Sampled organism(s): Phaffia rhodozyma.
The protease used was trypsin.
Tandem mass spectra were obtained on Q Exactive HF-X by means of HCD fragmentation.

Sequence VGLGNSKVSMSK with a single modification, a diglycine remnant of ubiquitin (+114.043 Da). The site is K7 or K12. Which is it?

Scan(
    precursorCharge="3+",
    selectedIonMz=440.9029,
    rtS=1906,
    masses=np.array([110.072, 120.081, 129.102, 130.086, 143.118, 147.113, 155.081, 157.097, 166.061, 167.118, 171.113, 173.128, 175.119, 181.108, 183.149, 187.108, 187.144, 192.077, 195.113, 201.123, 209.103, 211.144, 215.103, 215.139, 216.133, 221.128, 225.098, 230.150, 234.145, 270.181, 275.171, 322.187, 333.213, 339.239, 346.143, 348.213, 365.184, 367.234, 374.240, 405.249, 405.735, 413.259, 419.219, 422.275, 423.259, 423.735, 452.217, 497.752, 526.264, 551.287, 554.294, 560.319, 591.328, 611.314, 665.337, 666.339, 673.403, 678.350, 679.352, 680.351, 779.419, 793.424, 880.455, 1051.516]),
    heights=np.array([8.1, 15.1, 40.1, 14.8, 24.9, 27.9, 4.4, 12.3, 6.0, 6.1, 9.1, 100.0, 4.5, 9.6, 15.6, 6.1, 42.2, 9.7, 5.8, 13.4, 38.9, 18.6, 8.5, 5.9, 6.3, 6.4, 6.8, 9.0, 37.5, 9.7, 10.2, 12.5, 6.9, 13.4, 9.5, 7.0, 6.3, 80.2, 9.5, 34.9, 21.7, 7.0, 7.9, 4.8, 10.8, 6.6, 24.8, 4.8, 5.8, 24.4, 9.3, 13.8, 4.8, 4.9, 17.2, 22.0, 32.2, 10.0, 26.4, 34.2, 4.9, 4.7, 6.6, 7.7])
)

Localized to K7: VGLGNSK(+114.04)VSMSK. The fragment evidence, y1 at 147.113, y2 at 234.145 and y4 at 452.217, agrees with K7 but not with K12.

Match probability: 0.99
Ion assignments:
mz,ion
129.102,a2
130.086,y1-NH3
147.113,y1
157.097,b2
216.133,y2-H2O
234.145,y2
270.181,b3
365.184,y3
452.217,y4
497.752,y8 2+
526.264,y9 2+
551.287,y5
611.314,y11 2+
793.424,y6
880.455,y7
1051.516,y9